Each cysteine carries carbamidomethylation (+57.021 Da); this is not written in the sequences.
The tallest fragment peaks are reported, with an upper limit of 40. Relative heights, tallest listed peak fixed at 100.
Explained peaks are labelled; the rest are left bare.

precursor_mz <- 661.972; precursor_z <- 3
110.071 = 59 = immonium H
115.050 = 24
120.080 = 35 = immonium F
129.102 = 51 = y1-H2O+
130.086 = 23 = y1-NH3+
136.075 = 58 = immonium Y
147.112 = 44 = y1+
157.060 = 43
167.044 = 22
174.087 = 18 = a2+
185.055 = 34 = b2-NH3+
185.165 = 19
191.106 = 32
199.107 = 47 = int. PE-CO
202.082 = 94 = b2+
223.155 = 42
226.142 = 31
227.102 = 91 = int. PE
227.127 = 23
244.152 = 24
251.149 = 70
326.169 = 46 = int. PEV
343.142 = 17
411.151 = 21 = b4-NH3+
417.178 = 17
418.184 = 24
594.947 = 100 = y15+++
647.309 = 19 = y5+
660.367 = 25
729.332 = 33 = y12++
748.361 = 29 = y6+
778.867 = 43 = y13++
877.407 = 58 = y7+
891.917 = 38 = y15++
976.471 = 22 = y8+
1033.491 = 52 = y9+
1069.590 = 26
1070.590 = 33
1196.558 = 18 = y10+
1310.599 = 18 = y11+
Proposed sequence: SNPEVFNYGVETHEAYK
Match confidence: confident
Not ruled out: none
Modifications: none
Chemical formula: C89H126N22O30
Monoisotopic mass: 1982.9010 Da
Intensity explained: 69%
Cleavages seen: 11 of 16
Organism: Homo sapiens
Precursor neutral mass: 1982.894 Da
Stretches of unproven order: S1-N2, P3-E4, H13-Y16

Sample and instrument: Sample from Homo sapiens. Conditions of this sample: extract: multidrug inhibitor bead kinase enrichment; method: 2 m monolithic silica-C18 column, Q Exactive. Frag. method: HCD.